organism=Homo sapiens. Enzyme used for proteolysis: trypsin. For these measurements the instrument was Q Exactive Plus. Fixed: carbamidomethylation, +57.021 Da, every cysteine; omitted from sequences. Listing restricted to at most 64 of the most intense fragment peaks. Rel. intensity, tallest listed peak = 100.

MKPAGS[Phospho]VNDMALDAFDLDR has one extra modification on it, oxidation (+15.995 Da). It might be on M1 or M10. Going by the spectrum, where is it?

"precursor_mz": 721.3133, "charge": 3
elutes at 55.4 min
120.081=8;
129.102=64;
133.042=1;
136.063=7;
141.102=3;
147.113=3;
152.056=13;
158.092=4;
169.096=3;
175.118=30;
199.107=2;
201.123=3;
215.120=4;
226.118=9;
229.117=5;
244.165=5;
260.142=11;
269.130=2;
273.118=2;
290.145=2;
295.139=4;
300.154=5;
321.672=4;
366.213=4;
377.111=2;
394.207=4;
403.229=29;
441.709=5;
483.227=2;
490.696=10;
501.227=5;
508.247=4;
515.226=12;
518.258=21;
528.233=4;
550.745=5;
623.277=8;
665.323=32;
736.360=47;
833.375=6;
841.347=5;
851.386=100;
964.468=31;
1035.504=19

A modification at M10 accounts for b2+ at 260.142 and b9++ at 490.696, whereas one at M1 does not. Answer: M10 (MKPAGS[Phospho]VNDM[Oxidation]ALDAFDLDR).

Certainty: 98%
Identified fragments:
120.08  Imm-F
141.10  int PA-CO
158.09  y1-NH3+
169.10  int PA
175.12  y1+
201.12  int LD-CO
226.12  int PAG
229.12  int LD
260.14  b2+
273.12  y2-NH3+
290.15  y2+
300.15  int ALD
377.11  int NDM[Oxidation]
403.23  y3+
441.71  b9-H3PO4++
490.70  b9++
501.23  y4-NH3+
515.23  b10-H3PO4++
518.26  y4+
550.75  b11-H3PO4++
665.32  y5+
736.36  y6+
833.38  y7-H2O+
851.39  y7+
964.47  y8+
1035.50  y9+